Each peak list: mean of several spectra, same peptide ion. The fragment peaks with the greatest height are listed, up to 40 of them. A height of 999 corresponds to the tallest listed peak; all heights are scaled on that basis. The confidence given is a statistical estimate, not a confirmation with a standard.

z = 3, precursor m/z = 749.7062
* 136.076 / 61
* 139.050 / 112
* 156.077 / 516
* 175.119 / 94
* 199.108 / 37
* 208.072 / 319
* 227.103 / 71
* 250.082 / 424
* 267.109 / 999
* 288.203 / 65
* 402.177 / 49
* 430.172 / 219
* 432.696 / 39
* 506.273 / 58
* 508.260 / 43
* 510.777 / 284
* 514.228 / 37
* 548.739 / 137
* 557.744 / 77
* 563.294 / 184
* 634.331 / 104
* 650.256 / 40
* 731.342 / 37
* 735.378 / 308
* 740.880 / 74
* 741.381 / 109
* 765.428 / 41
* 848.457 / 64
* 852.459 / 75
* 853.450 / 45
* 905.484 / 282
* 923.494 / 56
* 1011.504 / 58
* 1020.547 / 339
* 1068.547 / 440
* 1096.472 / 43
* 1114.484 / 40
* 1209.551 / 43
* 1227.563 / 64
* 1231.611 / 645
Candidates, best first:
  PELDSHGQYSLPASGKYELR (0.99)
Formula: C99H151N27O33
Share of listed intensity explained: 29%
Source protein: Inhibitor of g-type lysozyme (pliG, P76002)
Location: 91-110
Protein's organism: Escherichia coli
Peaks accounted for: {"imm. Y": 136.08, "y1": 175.12, "a2": 199.11, "b2": 227.10, "y2": 288.20, "b8²⁺": 432.70, "y9²⁺": 510.78, "b9²⁺": 514.23, "b10-H2O²⁺": 548.74, "b10²⁺": 557.74, "y6": 765.43, "y7": 852.46, "y7+i": 853.45, "y8-H2O": 905.48, "y8": 923.49, "y9": 1020.55, "b10-H2O": 1096.47, "b10": 1114.48, "b11-H2O": 1209.55, "b11": 1227.56}

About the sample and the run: Taxon: Escherichia coli. Fragmentation technique: HCD.